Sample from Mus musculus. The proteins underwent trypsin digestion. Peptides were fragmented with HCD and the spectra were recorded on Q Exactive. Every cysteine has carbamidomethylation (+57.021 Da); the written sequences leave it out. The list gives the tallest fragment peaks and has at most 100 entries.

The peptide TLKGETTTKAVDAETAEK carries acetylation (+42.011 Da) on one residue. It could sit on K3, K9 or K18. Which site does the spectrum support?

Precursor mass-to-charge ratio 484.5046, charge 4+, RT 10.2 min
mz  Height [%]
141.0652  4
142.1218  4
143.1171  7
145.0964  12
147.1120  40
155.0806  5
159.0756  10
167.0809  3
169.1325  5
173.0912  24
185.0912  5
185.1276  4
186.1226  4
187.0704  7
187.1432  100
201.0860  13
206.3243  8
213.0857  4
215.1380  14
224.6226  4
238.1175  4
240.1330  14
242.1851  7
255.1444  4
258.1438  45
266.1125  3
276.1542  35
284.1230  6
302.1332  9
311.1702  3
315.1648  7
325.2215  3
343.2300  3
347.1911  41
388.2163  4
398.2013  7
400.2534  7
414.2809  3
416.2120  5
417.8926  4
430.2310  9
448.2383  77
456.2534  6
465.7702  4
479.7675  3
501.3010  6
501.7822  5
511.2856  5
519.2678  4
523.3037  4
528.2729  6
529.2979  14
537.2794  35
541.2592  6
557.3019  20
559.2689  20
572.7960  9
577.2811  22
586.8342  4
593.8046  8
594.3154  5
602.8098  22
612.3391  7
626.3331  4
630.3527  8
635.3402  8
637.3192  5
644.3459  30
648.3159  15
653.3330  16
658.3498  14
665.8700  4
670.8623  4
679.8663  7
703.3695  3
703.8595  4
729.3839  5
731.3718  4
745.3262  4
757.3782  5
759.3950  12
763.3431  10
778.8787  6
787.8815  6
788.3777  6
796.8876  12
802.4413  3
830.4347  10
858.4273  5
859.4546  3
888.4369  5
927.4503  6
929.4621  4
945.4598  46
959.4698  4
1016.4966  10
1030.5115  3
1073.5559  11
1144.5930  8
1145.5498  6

ion(s): b5 at 529.2979, y11++ at 602.8098 and y12++ at 653.3330 | fits: K9 | does not fit: K3. When tested against y1 at 147.1120, y3 at 347.1911 and y4 at 448.2383, the placement at K9 holds and the placement at K18 does not. The modification resides on K9; written in full, TLKGETTTK(+42.01)AVDAETAEK.

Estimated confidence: 0.90
Matched peaks: 187.14 = a2, 448.24 = y4, 258.14 = y2-H2O, 347.19 = y3, 147.11 = y1, 276.15 = y2, 644.35 = b12++, 173.09 = TA internal, 602.81 = y11++, 577.28 = y5, 559.27 = y5-H2O, 653.33 = y12++, 648.32 = y6, 529.30 = b5, 215.14 = b2, 201.09 = AE internal, 145.10 = TA-CO internal, 796.89 = y15++, 830.43 = b16++, 763.34 = y7, 159.08 = GE-CO internal, 430.23 = y4-H2O, 302.13 = AET internal, 593.80 = y11-H2O++, 635.34 = b12-H2O++, 630.35 = b6, 400.25 = b4, 242.19 = LK internal, 315.16 = KGE internal, 612.34 = b6-H2O, 679.87 = b13++, 187.07 = GE internal, 143.12 = immonium K(ac), 284.12 = AET-H2O internal, 788.38 = y15-NH3++, 787.88 = y15-H2O++, 501.30 = a5, 501.78 = b9++, 511.29 = b5-H2O, 416.21 = KGET internal, 155.08 = TA-H2O internal, 224.62 = y4++, 586.83 = b11++, 703.86 = y13++, 745.33 = y7-H2O, 186.12 = KG internal, 670.86 = b13-H2O++, 325.22 = b3-H2O, 343.23 = b3